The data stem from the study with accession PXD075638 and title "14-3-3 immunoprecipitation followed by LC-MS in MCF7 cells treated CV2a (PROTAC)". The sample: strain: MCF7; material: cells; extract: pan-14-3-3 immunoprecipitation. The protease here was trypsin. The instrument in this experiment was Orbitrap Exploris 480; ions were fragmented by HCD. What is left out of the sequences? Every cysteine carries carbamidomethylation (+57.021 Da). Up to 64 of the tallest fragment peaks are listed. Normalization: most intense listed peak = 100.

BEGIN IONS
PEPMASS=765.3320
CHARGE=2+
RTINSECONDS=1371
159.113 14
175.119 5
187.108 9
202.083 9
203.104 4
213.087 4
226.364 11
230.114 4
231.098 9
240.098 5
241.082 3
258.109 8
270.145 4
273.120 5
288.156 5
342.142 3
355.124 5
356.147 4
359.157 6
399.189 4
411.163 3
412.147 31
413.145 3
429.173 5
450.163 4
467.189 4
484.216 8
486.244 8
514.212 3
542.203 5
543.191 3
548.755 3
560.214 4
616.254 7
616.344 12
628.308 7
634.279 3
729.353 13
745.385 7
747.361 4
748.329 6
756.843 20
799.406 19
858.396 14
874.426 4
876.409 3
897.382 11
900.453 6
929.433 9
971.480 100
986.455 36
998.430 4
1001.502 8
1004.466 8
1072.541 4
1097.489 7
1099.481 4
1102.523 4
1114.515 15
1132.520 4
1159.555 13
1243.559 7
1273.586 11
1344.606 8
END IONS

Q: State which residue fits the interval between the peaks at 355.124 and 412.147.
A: The residue matching the gap of 57.023 is glycine (G), residue mass 57.021.

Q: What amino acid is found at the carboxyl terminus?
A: Arginine (R)

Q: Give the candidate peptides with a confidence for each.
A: [Gln->pyro-Glu]-QENGM[Oxidation]PEEPATTAR
Est. probability: 99%
Other candidates: nothing close

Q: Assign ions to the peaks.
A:
175.119 → y1
616.344 → y6
745.385 → y7
874.426 → y8
971.480 → y9
486.244 → y9²⁺
241.082 → b2
355.124 → b3
412.147 → b4
213.087 → a2
270.145 → internal PAT
356.147 → internal PEE
399.189 → internal EPAT